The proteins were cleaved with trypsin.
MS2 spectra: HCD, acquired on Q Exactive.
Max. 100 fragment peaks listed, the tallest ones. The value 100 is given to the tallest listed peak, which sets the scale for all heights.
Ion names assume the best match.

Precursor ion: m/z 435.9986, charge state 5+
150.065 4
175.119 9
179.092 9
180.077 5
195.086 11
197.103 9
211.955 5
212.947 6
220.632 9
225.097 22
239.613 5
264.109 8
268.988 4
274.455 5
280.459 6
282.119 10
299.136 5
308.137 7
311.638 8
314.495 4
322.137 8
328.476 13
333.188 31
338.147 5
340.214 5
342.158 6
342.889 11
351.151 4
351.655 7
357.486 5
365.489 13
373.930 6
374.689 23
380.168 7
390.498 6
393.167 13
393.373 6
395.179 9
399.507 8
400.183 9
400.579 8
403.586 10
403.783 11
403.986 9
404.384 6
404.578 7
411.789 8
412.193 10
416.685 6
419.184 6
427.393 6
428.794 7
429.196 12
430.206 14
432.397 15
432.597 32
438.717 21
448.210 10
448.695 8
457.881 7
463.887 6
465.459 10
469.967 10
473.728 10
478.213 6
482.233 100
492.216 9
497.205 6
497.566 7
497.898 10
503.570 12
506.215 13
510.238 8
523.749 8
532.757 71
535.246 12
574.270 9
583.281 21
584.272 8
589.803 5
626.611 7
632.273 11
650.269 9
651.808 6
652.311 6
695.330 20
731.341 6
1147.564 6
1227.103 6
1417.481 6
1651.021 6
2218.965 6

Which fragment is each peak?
[(175.119, "y1 +R"), (333.188, "y3 +AS"), (448.210, "y4 +D"), (535.246, "y5 +S"), (374.689, "y7++ +GR"), (438.717, "y8++ +Q"), (482.233, "y9++ +S"), (532.757, "y10++ +T"), (583.281, "y11++ +T"), (651.808, "y12++ +H"), (695.330, "y13++ +S"), (463.887, "y13+++"), (584.272, "y16+++ +SHH"), (282.119, "b3 +SGH"), (650.269, "b7"), (506.215, "b10++ +HSH"), (430.206, "y4-H2O"), (731.341, "y7-NH3"), (523.749, "y10-H2O++"), (574.270, "y11-H2O++"), (264.109, "b3-H2O"), (497.205, "b10-H2O++"), (432.397, "precursor-H2O^5"), (432.597, "precursor-NH3^5"), (195.086, "int. GH"), (197.103, "int. HS-CO"), (225.097, "int. HS"), (652.311, "y12++ iso1")]

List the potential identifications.
SGHSGSHHSHTTSQGRSDASR
Conf.: very high, 99%

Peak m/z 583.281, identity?
The peak at m/z 583.281 is the ion y11++, which here means the last 11 residues (TTSQGRSDASR), charge 2+.

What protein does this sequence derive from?
Filaggrin (FLG, P20930), residues 864 to 884.

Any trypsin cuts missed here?
The peptide has 1, after R16.

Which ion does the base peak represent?
That peak, m/z 482.233, is y9++: the last 9 residues (SQGRSDASR), charge 2+.